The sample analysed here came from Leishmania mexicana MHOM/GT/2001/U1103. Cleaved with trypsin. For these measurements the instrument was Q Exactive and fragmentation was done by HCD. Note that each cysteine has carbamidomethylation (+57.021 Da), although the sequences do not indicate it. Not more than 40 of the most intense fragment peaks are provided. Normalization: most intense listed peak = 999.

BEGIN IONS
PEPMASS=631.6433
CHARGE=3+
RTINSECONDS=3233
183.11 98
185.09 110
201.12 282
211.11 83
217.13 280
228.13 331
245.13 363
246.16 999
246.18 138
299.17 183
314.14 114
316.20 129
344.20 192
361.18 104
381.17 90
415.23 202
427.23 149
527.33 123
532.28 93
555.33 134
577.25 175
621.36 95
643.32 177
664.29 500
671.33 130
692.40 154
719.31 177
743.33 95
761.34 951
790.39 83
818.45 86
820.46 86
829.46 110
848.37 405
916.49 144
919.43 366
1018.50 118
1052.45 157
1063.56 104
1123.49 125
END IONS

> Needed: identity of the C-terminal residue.
That is arginine (R).

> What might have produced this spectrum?
LNAQPFVAGFSPSSEDAR - 99%

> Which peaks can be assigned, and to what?
246.16 y2, 761.34 y7, 664.29 y6, 848.37 y8, 245.13 internal PF, 228.13 b2, 217.13 internal PF-CO, 415.23 internal PFVA, 344.20 internal PFV, 299.17 b3, 577.25 y5, 1052.45 y10, 427.23 b4, 1123.49 y11, 314.14 internal NAQ, 185.09 internal SP, 361.18 y3, 743.33 y7-H2O, 381.17 y7++, 211.11 b2-NH3